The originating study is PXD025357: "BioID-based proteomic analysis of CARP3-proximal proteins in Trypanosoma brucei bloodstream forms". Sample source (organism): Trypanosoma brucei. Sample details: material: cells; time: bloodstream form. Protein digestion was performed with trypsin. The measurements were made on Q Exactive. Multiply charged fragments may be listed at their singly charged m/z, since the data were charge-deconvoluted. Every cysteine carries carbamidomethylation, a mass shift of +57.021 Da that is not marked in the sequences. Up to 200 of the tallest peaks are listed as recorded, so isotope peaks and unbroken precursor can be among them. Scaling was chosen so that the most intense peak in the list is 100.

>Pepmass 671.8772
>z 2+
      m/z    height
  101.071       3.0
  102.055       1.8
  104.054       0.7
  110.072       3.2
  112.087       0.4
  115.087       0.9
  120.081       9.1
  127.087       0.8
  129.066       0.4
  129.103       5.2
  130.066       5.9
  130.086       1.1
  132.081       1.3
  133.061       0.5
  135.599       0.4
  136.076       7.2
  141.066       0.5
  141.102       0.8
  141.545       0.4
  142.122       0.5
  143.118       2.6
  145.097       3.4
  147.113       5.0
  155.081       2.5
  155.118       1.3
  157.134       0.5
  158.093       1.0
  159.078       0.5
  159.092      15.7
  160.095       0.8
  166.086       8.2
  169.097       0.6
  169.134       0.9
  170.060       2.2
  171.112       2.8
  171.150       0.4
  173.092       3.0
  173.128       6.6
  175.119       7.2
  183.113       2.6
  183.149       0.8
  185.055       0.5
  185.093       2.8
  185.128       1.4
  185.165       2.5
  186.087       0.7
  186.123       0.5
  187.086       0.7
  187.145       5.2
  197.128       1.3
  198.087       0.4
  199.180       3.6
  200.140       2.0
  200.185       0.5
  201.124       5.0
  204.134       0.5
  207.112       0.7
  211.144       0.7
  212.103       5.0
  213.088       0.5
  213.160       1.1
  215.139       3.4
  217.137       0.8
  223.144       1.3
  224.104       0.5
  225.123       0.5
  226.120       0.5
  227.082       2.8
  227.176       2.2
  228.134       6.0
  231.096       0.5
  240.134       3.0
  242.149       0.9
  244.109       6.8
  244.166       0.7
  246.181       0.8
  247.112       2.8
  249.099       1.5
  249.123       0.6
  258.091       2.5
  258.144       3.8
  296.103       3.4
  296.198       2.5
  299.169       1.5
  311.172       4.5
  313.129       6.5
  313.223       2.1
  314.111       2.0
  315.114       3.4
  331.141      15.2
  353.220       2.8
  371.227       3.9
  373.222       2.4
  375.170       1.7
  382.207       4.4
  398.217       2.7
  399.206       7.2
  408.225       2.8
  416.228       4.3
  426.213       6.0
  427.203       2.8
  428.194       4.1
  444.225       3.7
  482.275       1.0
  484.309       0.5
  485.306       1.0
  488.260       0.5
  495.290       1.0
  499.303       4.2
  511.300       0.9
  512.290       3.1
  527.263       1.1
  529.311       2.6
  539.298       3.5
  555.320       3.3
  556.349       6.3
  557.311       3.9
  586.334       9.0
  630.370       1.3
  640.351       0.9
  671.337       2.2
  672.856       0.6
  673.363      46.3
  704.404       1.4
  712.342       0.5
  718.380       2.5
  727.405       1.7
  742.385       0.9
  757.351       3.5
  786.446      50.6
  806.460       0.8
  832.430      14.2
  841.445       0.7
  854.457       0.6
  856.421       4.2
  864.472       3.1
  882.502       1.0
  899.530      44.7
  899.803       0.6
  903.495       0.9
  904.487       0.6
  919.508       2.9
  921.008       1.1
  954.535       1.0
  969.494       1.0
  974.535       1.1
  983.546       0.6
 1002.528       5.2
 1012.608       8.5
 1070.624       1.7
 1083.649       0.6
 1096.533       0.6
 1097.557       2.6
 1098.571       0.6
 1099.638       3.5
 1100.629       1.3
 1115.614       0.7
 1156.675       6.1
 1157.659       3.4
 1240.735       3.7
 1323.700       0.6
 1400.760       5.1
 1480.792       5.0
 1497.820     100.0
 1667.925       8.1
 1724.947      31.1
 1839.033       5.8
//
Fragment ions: 786.446 -> y7; 899.530 -> y8; 159.092 -> immonium W; 331.141 -> b3; 586.334 -> y5; 1012.608 -> y9; 175.119 -> y1; 244.109 -> b2; 313.129 -> b3-H2O; 1156.675 -> y11; 426.213 -> b4-H2O; 416.228 -> a4; 499.303 -> y4; 557.311 -> b5; 258.144 -> internal-GSI; 444.225 -> b4; 539.298 -> b5-H2O; 1099.638 -> y10; 240.134 -> internal-GSI-H2O; 529.311 -> a5; 482.275 -> y4-NH3; 158.093 -> y1-NH3; 882.502 -> y8-NH3; 160.095 -> immonium W iso1; 112.087 -> immonium R-NH3
Proposed peptide: WGSILISSPNLR
Reliability: very strong, 99%
Molecular formula: C61H99N17O17; Monoisotopic mass: 1341.7405 Da; Mass error: -0.5 ppm; Backbone bonds with an ion: 8 of 11